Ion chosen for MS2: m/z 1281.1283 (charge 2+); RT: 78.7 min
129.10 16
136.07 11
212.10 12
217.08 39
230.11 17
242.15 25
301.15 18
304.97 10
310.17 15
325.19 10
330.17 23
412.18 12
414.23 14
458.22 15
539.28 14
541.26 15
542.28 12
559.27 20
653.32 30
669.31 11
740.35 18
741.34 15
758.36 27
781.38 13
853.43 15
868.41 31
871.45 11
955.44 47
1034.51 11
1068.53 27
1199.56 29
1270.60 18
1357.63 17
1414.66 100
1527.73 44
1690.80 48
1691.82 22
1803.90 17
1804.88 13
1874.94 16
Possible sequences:
1) SELQTQALYIGSAMLSSQNTQYK - very high
Modifications: none; Calculated mass: 2560.2479 Da; Error: -2.3 ppm; Protein match: HEAT repeat-containing protein 1 (Heatr1, G3X9B1); Position in protein: 887-909; Observed mass: 2560.242 Da; Stretches of unproven order: S1-E2, T20-Q21, Y22-K23
Annotated peaks: {"y(1)-18": 129.10, "imm Y": 136.07, "internal QT-18": 212.10, "b(2)": 217.08, "internal QT": 230.11, "internal LQ": 242.15, "internal TQA": 301.15, "y(2)": 310.17, "b(3)": 330.17, "internal TQAL": 414.23, "b(4)": 458.22, "y(4)": 539.28, "b(5)-18": 541.26, "b(5)": 559.27, "y(5)": 653.32, "b(6)-18": 669.31, "b(7)-18": 740.35, "b(7)-17": 741.34, "b(7)": 758.36, "y(6)": 781.38, "b(8)-18": 853.43, "y(7)": 868.41, "b(8)": 871.45, "y(8)": 955.44, "b(9)": 1034.51, "y(9)": 1068.53, "y(10)": 1199.56, "y(11)": 1270.60, "y(12)": 1357.63, "y(13)": 1414.66, "y(14)": 1527.73, "y(15)": 1690.80, "y(16)": 1803.90, "y(17)": 1874.94}

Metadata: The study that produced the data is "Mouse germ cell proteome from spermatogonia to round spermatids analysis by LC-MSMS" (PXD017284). The sample analysed here came from Mus musculus. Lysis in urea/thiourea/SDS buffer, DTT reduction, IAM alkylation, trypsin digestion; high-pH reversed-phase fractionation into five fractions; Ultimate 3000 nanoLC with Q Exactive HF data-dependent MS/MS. Experimental condition: material: male germ cells; fraction: fraction 5. Proteolysis: trypsin. Peptides were fragmented with HCD and the spectra were recorded on Q Exactive HF.